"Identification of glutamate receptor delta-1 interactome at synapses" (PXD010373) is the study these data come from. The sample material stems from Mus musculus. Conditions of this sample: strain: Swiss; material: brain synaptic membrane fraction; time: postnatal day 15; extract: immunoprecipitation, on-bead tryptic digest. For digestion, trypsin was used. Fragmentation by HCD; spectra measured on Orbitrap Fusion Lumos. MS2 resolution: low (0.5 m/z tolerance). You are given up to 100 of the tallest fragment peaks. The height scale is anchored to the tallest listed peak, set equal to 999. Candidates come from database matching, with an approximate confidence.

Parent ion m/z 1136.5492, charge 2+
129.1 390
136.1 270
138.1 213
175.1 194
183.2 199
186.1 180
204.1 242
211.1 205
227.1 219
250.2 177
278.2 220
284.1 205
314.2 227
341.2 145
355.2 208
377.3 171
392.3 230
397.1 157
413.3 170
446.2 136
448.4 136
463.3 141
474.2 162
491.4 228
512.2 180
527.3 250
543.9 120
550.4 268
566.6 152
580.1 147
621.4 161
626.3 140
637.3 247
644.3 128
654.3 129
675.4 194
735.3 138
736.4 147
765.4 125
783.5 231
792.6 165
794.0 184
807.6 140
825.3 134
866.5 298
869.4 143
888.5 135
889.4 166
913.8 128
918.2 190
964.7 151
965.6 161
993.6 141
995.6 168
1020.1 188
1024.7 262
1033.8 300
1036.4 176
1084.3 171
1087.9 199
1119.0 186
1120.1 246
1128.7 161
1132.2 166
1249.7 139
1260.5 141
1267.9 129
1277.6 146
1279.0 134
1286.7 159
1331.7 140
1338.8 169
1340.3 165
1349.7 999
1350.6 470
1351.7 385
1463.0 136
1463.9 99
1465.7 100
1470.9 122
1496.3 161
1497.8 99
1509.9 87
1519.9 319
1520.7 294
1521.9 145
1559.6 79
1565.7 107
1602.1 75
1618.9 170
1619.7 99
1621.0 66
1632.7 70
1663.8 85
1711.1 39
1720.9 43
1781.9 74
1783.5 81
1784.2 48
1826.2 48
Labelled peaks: 463.3 -> y_4 | 550.4 -> y_5 | 621.4 -> y_6 | 866.5 -> y_8 | 965.6 -> y_9 | 1349.7 -> y_13 | 675.4 -> y_13 2+ | 1519.9 -> y_15 | 1618.9 -> y_16 | 278.2 -> b_2 | 392.3 -> b_4 | 491.4 -> b_5 | 654.3 -> b_6 | 129.1 -> y_1-H2O | 1331.7 -> y_13-H2O | 637.3 -> b_6-NH3 | 736.4 -> b_7-NH3 | 250.2 -> a_2 | 626.3 -> a_6 | 735.3 -> b_7-H2O or y_7-NH3 | 136.1 -> Imm-Y | 1350.6 -> y_13 isotope | 1520.7 -> y_15 isotope | 1619.7 -> y_16 isotope
Candidates, best first: {"NYGGVYVGLPSEAVNMASSQTK": "firm, 99%"}
PTMs: none | Theoretical neutral mass: 2271.0841 Da | Matched intensity: 34% | Cleavages seen: 11 of 21 | Neutral mass: 2271.084 Da | Order not fixed by the main ion series: N1-Y2, G8-L9, P10-A13, N15-M16, S19-K22